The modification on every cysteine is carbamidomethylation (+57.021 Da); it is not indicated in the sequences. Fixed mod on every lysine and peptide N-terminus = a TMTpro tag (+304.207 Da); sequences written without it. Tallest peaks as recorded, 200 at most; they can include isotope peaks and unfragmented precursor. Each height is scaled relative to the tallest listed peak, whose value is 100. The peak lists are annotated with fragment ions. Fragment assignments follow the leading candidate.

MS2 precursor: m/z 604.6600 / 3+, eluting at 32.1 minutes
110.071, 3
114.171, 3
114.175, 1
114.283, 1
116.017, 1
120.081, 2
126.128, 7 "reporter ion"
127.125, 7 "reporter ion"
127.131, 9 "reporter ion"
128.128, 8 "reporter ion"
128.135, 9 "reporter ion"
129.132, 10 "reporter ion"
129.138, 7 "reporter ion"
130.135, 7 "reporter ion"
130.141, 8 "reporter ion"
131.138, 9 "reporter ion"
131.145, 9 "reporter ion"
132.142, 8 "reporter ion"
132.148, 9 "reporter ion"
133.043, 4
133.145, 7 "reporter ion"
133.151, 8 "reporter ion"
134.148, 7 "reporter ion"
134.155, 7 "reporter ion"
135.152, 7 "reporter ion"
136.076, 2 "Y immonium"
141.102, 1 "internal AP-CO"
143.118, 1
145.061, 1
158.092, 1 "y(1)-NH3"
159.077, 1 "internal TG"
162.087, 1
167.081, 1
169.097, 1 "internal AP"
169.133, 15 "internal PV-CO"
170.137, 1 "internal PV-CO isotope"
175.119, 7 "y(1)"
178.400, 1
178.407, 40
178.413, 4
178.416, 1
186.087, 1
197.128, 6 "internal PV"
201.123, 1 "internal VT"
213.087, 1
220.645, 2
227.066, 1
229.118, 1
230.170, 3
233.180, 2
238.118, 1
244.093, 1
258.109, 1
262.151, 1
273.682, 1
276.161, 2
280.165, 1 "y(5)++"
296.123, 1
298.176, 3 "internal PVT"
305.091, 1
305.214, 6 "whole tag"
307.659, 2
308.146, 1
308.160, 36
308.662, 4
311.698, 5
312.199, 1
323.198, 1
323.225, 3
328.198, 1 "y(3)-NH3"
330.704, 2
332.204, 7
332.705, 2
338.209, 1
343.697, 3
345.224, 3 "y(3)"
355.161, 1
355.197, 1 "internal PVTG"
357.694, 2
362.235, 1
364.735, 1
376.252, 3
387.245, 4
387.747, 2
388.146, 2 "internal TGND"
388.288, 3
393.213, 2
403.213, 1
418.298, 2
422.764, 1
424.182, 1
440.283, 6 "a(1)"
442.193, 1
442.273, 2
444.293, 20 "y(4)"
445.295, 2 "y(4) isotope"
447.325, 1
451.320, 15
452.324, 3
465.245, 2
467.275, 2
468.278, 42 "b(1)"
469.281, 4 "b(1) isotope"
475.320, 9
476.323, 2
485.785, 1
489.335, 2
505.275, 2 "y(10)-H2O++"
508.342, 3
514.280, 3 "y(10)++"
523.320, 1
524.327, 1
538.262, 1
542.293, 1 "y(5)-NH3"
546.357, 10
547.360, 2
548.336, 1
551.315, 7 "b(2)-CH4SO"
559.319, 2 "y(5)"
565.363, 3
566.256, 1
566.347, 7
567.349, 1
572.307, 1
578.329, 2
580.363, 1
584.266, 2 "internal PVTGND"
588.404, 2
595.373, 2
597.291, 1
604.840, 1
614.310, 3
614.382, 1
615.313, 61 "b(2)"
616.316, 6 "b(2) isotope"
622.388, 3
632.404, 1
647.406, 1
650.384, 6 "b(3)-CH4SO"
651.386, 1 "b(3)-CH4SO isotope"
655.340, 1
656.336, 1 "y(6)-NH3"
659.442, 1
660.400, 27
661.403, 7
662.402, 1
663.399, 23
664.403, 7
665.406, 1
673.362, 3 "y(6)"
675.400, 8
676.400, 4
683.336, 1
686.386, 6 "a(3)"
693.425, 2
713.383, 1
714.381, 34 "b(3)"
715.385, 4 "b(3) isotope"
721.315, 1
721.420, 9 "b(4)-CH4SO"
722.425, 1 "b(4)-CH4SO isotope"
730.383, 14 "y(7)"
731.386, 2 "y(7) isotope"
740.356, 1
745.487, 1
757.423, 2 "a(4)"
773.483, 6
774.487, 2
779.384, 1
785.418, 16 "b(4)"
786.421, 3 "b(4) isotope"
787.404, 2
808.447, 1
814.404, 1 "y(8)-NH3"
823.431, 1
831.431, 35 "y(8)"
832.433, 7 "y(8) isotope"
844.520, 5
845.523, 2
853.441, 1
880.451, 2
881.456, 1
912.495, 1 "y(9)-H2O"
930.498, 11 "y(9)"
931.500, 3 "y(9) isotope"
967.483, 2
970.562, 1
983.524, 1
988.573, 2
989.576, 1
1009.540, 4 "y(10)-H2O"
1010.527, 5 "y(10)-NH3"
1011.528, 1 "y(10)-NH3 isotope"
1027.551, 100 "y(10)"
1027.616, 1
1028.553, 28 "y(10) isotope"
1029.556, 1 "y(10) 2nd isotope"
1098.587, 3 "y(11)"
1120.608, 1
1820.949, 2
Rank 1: YM[+15.9949]VAPVTGNDVGIR
P(correct): 99%
Other contenders: none
Mods: oxidation on M2 | Formula: C73[13C]7H131N19[15N]2O24S | Precursor error: +0.5 ppm | Share of listed intensity explained: 63% | Bond coverage: 12 of 13 | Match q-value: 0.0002 | Organism: Homo sapiens | Measured neutral mass: 1810.958 Da | Order not shown by the fragments: G12-I13

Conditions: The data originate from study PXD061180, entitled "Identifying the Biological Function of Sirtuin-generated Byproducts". Sample from Homo sapiens. Experimental condition: strain: HCT116; material: cell lysate; extract: soluble fraction after 48-58 °C heat gradient; multiplexed treatments: water control, O-acetyl-ADP-ribose, ADP-ribose, nicotinamide, NAD, AMP (1 mM each). The peptides come from proteins digested with trypsin. Measured on Orbitrap Fusion Lumos (HCD).